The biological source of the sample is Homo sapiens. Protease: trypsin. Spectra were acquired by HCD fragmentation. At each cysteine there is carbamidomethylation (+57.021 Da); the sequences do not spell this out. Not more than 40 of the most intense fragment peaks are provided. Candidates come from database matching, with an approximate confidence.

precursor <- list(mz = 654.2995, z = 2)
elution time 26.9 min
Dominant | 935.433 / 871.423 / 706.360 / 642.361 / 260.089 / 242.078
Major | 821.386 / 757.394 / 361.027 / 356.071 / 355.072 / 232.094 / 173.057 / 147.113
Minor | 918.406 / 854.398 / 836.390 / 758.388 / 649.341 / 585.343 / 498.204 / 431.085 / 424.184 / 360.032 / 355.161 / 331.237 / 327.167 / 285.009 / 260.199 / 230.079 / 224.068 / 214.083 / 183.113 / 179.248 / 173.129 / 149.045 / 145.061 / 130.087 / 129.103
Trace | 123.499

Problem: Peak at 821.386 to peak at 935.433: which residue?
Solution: A residue mass of 114.043, that of asparagine (N), matches the observed gap of 114.047.

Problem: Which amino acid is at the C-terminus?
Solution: Lysine, i.e. K.

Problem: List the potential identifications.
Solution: DGSLNDGGNM[Oxidation]ALK 0.99

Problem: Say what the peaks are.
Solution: b3-H2O 242.08, b3 260.09, y7 706.36, y7-CH4SO 642.36, y9 935.43, y8-CH4SO 757.39, y8 821.39, y1 147.11, b2 173.06, a3 232.09, y1-H2O 129.10, y3 331.24, y2 260.20, y6 649.34, y9-NH3 918.41, b4-H2O 355.16, y1-NH3 130.09, y6-CH4SO 585.34, internal-ND 230.08, a2 145.06

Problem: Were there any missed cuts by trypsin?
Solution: Missed cleavages: none.